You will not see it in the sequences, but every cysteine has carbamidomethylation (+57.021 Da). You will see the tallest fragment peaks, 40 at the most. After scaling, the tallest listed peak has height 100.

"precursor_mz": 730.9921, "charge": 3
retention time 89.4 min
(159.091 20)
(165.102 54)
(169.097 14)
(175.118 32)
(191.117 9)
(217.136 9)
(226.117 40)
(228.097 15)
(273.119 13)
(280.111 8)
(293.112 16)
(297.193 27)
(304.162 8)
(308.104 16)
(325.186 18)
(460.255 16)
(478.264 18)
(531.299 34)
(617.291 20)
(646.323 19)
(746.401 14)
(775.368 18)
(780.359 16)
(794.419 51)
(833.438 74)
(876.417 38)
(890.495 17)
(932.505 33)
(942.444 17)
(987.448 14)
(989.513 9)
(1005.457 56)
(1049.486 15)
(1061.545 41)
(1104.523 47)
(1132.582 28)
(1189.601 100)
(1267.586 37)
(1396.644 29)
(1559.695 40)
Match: FCPAGVYEYVETEDGNGKR (confidence 0.90)
Calculated monoisotopic mass: 2189.9688 Da
Precursor error: -6.5 ppm
Bonds covered: 11 of 18
Peaks accounted for: y1 at 175.12, PAG internal at 226.12, a2 at 280.11, b2 at 308.10, PAGV internal at 325.19, y5 at 531.30, PAGVYE internal at 617.29, y6 at 646.32, y7 at 775.37, y13++ at 780.36, y8 at 876.42, y17++ at 942.44, y9-H2O at 987.45, y9 at 1005.46, y10 at 1104.52, y11 at 1267.59, y12 at 1396.64, y13 at 1559.70

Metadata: Source organism: Mytilus edulis. Experimental condition: material: digestive gland mitochondria; extract: phosphoprotein enrichment; treatment: normoxic control. The protease here was trypsin. Source instrument: Q Exactive.